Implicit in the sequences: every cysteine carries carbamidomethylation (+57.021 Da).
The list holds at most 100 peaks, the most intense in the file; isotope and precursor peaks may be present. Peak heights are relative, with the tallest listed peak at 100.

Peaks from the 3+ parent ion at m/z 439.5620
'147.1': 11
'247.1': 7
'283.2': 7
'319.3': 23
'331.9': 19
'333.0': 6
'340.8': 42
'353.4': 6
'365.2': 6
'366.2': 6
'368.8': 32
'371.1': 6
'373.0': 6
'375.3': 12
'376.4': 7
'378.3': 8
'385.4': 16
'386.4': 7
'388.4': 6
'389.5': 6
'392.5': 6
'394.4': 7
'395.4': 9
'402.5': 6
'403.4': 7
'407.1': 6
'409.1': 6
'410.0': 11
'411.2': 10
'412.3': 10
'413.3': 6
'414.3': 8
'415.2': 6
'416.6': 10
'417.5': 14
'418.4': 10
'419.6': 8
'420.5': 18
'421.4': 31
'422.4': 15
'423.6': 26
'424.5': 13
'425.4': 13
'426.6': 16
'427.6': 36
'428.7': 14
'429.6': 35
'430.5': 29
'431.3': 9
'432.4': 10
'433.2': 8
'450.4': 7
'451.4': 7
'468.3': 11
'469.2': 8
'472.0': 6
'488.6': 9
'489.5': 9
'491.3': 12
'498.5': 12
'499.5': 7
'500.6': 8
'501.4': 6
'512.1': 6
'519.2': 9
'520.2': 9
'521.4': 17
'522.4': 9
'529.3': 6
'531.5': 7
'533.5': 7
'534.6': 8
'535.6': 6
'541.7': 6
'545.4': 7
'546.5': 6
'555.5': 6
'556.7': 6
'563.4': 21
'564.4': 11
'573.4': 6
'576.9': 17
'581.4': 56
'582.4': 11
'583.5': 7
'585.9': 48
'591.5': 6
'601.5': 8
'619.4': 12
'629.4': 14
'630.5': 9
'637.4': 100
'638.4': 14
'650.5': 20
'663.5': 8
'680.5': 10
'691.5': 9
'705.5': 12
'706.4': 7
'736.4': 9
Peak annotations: y1 147.1, y3 375.3, y5 637.4, y5++ 319.3, y6 736.4, y6++ 368.8, y7++ 425.4, b4 468.3, b5 581.4, b6 680.5, b6++ 340.8, b9++ 521.4, b10++ 585.9, b5 M+1 582.4, y5 M+1 638.4
Ranked matches: {"QPLELVDM(ox)VEK": "99%"}
PTMs: oxidation on M8
Precursor mass error: -3.9 ppm
Cleavages seen: 6 of 10
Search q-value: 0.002
Order taken from the database: Q1-E4, D7-M8

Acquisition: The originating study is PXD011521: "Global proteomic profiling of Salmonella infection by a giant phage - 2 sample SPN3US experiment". Proteolytic enzyme: trypsin. MS instrument: LTQ Orbitrap Velos. Fragment tolerance: 0.5 m/z.